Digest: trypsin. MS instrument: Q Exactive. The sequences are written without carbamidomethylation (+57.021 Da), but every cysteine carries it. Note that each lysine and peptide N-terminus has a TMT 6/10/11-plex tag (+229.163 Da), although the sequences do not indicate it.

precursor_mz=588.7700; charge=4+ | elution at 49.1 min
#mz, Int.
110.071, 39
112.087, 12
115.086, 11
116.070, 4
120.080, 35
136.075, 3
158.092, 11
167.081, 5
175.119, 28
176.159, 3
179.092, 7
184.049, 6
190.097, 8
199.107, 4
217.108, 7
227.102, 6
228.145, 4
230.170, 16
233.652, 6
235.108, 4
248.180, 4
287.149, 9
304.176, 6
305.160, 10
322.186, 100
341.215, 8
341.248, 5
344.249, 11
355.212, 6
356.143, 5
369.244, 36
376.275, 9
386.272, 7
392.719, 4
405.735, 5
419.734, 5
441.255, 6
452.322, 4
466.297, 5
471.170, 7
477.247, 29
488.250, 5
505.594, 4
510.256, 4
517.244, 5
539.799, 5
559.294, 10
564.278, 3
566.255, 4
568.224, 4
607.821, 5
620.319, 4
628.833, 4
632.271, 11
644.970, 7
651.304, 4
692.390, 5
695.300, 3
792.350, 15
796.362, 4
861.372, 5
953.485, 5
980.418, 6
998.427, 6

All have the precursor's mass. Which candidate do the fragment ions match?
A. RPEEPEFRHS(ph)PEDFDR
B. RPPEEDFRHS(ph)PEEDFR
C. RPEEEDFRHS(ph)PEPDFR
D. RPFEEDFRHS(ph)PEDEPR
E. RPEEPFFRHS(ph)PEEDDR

Option B.

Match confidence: 0.99
Fragment assignments: y(2) = 322.186 | imm(H) = 110.071 | imm(F) = 120.080 | b(6)²⁺ = 477.247 | y(1) = 175.119 | tag ion = 230.170 | y(6) = 792.350 | imm(R-NH3) = 112.087 | y(1)-NH3 = 158.092 | y(2)-NH3 = 305.160 | y(7)-H2O²⁺ = 471.170 | b(1) = 386.272 | int PE = 227.102 | b(4)²⁺ = 355.212 | b(2)-NH3²⁺ = 233.652 | y(8)-H3PO4 = 998.427 | y(2)-H2O = 304.176 | int PEE = 356.143 | b(6) = 953.485 | y(7)-H3PO4 = 861.372 | b(4)-NH3 = 692.390 | b(5)²⁺ = 419.734 | b(2)-NH3 = 466.297 | y(10)-H3PO4²⁺ = 651.304 | int PE-CO = 199.107 | int PPEED = 568.224 | y(4) = 566.255 | b(8)-NH3²⁺ = 620.319 | b(8)²⁺ = 628.833 | y(5) = 695.300 | precursor-H3PO4⁴⁺ = 564.278